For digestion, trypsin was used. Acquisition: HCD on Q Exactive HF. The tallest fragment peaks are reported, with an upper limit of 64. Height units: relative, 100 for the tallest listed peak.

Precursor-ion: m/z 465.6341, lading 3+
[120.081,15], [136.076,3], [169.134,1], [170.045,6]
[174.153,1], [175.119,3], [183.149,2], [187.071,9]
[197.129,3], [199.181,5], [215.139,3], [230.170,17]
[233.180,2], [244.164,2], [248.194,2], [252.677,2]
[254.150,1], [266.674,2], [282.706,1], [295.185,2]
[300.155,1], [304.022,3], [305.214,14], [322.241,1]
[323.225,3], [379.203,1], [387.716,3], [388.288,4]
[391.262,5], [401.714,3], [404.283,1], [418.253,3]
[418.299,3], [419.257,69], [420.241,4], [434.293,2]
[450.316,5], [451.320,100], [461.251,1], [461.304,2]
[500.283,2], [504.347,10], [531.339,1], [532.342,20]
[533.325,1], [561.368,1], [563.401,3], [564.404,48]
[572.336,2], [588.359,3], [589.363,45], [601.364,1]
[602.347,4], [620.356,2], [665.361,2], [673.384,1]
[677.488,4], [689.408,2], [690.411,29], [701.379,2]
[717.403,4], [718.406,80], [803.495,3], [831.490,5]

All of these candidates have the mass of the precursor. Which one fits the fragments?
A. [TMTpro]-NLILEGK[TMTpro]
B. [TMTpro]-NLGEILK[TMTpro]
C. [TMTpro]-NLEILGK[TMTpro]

Chosen: B ([TMTpro]-NLGEILK[TMTpro]). b and y ions matched in the spectrum: 3 for A, 9 for B and 3 for C.

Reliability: 0.99
Assignments: int(GE) = 187.07, y2++ = 282.71, int(LGE) = 300.16, cleaved tag = 305.21, a1 = 391.26, b1 = 419.26, y1-NH3 = 434.29, y1 = 451.32, a2 = 504.35, b2 = 532.34, a3 = 561.37, y2 = 564.40, b3-NH3 = 572.34, b3 = 589.36, y3 = 677.49, a4 = 690.41, b4-NH3 = 701.38, b4 = 718.41, a5 = 803.50, b5 = 831.49